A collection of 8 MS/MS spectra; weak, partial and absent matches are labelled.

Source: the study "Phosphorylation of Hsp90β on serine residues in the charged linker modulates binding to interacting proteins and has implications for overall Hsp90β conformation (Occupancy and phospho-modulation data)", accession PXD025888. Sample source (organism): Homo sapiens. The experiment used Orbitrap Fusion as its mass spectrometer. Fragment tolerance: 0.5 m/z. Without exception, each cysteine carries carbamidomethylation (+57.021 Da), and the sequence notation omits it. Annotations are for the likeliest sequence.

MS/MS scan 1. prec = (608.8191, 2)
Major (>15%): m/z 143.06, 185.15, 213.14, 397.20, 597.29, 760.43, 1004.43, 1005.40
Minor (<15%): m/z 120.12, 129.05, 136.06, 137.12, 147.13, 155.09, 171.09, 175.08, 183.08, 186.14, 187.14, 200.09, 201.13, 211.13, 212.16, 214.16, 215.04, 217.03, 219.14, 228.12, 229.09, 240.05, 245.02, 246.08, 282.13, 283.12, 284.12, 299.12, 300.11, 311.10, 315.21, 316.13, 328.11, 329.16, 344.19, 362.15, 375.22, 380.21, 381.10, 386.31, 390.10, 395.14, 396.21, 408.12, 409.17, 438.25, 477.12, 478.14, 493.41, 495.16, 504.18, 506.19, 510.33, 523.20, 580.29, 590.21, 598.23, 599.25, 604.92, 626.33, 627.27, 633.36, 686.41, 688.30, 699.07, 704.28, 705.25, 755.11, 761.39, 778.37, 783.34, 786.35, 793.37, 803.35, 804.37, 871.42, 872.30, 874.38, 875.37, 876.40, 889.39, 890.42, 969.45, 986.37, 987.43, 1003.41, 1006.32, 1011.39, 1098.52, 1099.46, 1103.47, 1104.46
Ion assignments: immonium Y = 136.06, y1 = 155.09, a2 = 185.15, y2 = 212.16, b2 = 213.14, y3 = 283.12, b3 = 328.11, y4-NH3 = 380.21, y4 = 397.20, y5 = 510.33, y6-NH3 = 580.29, y6 = 597.29, y6 isotope = 598.23, y7 = 760.43, y7 isotope = 761.39, b7-NH3 = 803.35, b7-NH3 isotope = 804.37, y8-H2O = 871.42, y8 = 889.39, y8 isotope = 890.42, y9-H2O = 986.37, y9 = 1004.43, y10 = 1103.47, y10 isotope = 1104.46
Plausible peptides:
1. LVDEYSLNAGK[Label:13C(6)15N(2)] [secure, 99%]
Share of listed intensity explained: 44% | Backbone bonds with an ion: 10 of 10 | Protein match: Hexokinase-1 (HK1, P19367) | Location: 728-738 | Protein's organism: Homo sapiens

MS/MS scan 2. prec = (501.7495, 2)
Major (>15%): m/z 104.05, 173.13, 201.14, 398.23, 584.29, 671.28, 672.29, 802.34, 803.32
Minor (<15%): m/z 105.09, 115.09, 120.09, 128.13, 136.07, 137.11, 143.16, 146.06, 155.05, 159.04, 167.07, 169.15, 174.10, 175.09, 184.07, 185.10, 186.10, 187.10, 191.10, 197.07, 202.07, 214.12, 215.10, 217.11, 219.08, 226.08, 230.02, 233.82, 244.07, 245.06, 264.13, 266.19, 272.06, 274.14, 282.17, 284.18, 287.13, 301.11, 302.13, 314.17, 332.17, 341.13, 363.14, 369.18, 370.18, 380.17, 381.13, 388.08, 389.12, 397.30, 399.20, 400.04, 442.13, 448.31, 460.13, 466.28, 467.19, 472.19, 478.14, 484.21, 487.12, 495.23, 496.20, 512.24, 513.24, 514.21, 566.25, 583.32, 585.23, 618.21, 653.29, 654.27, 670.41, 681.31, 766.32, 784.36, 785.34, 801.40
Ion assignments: immonium M = 104.05, y1-H2O = 167.07, a2 = 173.13, y1 = 185.10, b2 = 201.14, y2-H2O = 266.19, y2 = 284.18, y3-NH3 = 381.13, y3 = 398.23, y3 isotope = 399.20, y4 = 513.24, y4 isotope = 514.21, y5 = 584.29, y5 isotope = 585.23, y6-H2O = 653.29, y6 = 671.28, y6 isotope = 672.29, y7-H2O = 784.36, b8-NH3 = 801.40, y7 = 802.34, y7 isotope = 803.32
Plausible peptides:
1. SLMSADNVR[Label:13C(6)15N(4)] [secure, 99%]
Share of listed intensity explained: 75% | Backbone bonds with an ion: 7 of 8 | Protein match: ATP-dependent RNA helicase DHX15 (DHX15, O43143) | Location: 653-661 | Protein's organism: Homo sapiens

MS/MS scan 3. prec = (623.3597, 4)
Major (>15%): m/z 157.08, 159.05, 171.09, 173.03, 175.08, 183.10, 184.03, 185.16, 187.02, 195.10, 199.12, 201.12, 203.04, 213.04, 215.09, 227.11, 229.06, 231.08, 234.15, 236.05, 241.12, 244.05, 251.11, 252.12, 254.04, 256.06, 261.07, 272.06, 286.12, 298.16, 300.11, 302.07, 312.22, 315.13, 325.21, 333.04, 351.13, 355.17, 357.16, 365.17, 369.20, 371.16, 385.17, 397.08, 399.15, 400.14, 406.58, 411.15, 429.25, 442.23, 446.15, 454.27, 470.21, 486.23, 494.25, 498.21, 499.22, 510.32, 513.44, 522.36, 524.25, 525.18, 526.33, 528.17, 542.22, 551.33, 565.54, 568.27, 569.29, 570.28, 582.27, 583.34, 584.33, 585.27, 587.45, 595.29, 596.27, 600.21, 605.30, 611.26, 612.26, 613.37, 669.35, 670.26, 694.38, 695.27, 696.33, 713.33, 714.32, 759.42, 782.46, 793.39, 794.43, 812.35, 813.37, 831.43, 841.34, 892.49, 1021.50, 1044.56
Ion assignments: b2 = 173.03, y2-H2O = 234.15, y2 = 252.12, b3 = 286.12, y3 = 365.17, b4 = 399.15, y4 = 494.25, b12++ = 542.22, b6 = 585.27, y5 = 595.29, y5 isotope = 596.27, y6 = 694.38, y6 isotope = 695.27, b8 = 713.33, y7 = 793.39, b9 = 812.35, b9 isotope = 813.37, y8 = 892.49, y9 = 1021.50
Plausible peptides:
1. TALLDAAGVASLLTTAEVVVTEIPK[Label:13C(6)15N(2)] [secure, 99%]
Share of listed intensity explained: 29% | Backbone bonds with an ion: 15 of 24 | Protein match: 60 kDa heat shock protein, mitochondrial (HSPD1, P10809) | Location: 527-551 | Protein's organism: Homo sapiens

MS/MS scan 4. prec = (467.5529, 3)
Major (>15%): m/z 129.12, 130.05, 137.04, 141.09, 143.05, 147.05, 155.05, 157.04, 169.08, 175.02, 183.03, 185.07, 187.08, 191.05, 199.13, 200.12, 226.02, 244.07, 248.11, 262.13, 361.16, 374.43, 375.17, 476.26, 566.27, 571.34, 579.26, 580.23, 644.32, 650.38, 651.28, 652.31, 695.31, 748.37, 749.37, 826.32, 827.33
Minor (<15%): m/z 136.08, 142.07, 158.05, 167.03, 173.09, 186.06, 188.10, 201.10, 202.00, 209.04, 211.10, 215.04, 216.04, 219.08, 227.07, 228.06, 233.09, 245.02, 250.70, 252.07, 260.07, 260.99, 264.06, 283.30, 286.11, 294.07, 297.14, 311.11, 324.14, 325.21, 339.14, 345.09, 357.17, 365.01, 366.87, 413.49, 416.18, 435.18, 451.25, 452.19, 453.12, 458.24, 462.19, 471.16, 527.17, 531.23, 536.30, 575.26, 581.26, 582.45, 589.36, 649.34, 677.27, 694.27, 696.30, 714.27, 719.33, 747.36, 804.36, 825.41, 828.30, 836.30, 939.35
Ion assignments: no ion series assigned
Plausible peptides: no confident match

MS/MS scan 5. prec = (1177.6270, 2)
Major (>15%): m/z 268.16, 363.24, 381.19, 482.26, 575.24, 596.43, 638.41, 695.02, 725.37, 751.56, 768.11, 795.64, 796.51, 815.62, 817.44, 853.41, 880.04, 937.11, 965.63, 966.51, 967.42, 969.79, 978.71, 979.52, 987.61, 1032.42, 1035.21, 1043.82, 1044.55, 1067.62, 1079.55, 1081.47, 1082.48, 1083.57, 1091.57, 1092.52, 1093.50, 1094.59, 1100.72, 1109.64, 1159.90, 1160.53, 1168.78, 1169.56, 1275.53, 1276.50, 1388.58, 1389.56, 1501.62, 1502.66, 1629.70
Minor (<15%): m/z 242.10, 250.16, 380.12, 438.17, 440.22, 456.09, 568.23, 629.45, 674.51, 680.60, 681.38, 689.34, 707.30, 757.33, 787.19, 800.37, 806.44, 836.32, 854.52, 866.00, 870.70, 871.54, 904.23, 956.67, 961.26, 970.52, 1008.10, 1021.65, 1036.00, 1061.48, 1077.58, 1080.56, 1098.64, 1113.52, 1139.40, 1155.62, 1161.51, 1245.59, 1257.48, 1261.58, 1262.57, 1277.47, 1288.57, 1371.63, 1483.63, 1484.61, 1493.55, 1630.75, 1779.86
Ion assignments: y2-H2O = 250.16, y2 = 268.16, y3-H2O = 363.24, b3 or y3 = 381.19, b4 = 438.17, y4 = 482.26, b5 = 575.24, y5 = 596.43, b6 = 689.34, y6-H2O = 707.30, y6 = 725.37, b7-NH3 = 800.37, b14++ = 815.62, b7 = 817.44, y7 = 853.41, y7 isotope = 854.52, b15++ = 880.04, b8 = 904.23, y8 = 966.51, y17++ or b17++ = 987.61, b9 = 1032.42, y9 = 1079.55, y9 isotope = 1080.56, y19++ = 1109.64, b10 = 1160.53, b10 isotope = 1161.51, p-H2O++ = 1168.78, b11-H2O = 1257.48, b11 = 1275.53, b11 isotope = 1276.50, b12-NH3 = 1371.63, b12 = 1388.58, b12 isotope = 1389.56, b13-H2O = 1483.63, b13 = 1501.62, b13 isotope = 1502.66, b14 = 1629.70, b14 isotope = 1630.75, y15 = 1779.86
Plausible peptides:
1. K[Label:13C(6)15N(2)]PFGHNQSQQDILQENTILK[Label:13C(6)15N(2)] [secure, 99%]
Share of listed intensity explained: 46% | Backbone bonds with an ion: 15 of 19

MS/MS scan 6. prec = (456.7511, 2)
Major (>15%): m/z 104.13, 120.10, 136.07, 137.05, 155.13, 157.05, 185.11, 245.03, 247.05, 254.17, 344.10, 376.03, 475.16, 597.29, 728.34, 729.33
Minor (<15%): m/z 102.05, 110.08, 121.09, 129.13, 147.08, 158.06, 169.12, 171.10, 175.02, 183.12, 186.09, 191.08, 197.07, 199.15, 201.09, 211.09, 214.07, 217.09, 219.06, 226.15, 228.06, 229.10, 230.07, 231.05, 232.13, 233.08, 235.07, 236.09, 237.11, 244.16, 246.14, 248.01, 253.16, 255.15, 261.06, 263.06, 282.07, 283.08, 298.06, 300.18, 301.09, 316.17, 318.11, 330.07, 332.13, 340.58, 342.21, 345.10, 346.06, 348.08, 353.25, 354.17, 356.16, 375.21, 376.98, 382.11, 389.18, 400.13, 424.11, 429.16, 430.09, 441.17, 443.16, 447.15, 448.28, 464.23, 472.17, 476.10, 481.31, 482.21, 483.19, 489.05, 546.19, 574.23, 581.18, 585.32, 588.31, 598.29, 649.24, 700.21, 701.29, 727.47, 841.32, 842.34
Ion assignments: immonium M = 104.13, y1-H2O = 137.05, y1 = 155.13, a2 = 157.05, b2 = 185.11, y2 = 254.17, b3 = 316.17, y3 = 353.25, y3 isotope = 354.17, y4-H2O = 464.23, y4 = 482.21, y4 isotope = 483.19, y5 = 597.29, y5 isotope = 598.29, y6 = 728.34, y6 isotope = 729.33
Plausible peptides:
1. ALMDEVVK[Label:13C(6)15N(2)] [secure, 99%]
Share of listed intensity explained: 45% | Backbone bonds with an ion: 6 of 7 | Protein match: Phosphoglycerate kinase 1 (PGK1, P00558) | Location: 354-361 | Protein's organism: Homo sapiens

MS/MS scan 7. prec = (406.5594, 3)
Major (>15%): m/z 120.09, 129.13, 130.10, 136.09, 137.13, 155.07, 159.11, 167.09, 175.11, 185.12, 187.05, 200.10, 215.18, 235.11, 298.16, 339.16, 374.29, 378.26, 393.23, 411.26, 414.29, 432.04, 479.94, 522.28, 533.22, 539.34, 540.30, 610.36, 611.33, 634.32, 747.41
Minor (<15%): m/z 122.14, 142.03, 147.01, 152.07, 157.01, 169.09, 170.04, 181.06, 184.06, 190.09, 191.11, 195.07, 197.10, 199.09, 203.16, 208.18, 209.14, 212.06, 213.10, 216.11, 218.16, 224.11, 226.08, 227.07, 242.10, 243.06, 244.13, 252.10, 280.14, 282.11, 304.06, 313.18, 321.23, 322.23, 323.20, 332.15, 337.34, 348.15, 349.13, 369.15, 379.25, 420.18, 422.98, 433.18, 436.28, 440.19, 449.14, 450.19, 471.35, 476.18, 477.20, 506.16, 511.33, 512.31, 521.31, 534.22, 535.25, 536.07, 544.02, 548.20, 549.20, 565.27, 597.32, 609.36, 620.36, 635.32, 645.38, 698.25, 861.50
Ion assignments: y1-H2O = 167.09, y1 = 185.12, a2 = 215.18, b2 = 243.06, y2-H2O = 280.14, y2 = 298.16, b3-H2O = 339.16, y6++ = 374.29, y3-H2O = 393.23, y3 = 411.26, y4-H2O = 521.31, y4-NH3 = 522.28, y4 = 539.34, y4 isotope = 540.30, y5 = 610.36, y5 isotope = 611.33, y6 = 747.41, y7 = 861.50
Plausible peptides:
1. LENNHAQLLR[Label:13C(6)15N(4)] [secure, 99%]
Share of listed intensity explained: 33% | Backbone bonds with an ion: 8 of 9 | Protein match: Caveolae-associated protein 2 (CAVIN2, O95810) | Location: 142-151 | Protein's organism: Homo sapiens

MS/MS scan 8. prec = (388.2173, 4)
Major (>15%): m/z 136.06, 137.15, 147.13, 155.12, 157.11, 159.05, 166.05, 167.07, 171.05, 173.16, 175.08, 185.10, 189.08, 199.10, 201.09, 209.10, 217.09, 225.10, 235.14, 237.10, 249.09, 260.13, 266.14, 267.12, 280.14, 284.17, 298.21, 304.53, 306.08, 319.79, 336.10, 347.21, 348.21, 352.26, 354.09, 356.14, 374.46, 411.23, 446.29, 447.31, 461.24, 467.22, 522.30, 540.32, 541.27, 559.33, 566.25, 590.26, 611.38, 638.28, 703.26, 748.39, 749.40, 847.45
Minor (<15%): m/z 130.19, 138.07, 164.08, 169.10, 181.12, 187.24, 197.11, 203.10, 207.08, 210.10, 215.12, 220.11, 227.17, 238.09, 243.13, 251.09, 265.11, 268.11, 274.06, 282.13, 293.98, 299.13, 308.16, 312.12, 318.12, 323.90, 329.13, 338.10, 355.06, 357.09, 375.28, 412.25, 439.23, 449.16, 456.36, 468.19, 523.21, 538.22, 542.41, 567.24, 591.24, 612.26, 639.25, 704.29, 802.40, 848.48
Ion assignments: y1-H2O = 167.07, y1 = 185.10, a2 = 197.11, b2-H2O = 207.08, b2 = 225.10, y2-H2O = 280.14, y2 = 298.21, b3-H2O = 336.10, b6++ = 352.26, b3 = 354.09, b3 isotope = 355.06, y3 = 411.23, y3 isotope = 412.25, b4-H2O = 449.16, b4 = 467.22, y4-H2O = 522.30, y4 = 540.32, y4 isotope = 541.27, b5 = 566.25, b5 isotope = 567.24, y5 = 611.38, y5 isotope = 612.26, b6 = 703.26, b6 isotope = 704.29, y6 = 748.39, y6 isotope = 749.40, b7 = 802.40, y7 = 847.45, y7 isotope = 848.48
Plausible peptides:
1. HSELVHVHAELLR[Label:13C(6)15N(4)] [secure, 99%]
Share of listed intensity explained: 35% | Backbone bonds with an ion: 11 of 12 | Protein match: Huntingtin-interacting protein 1-related protein (HIP1R, O75146) | Location: 454-466 | Protein's organism: Homo sapiens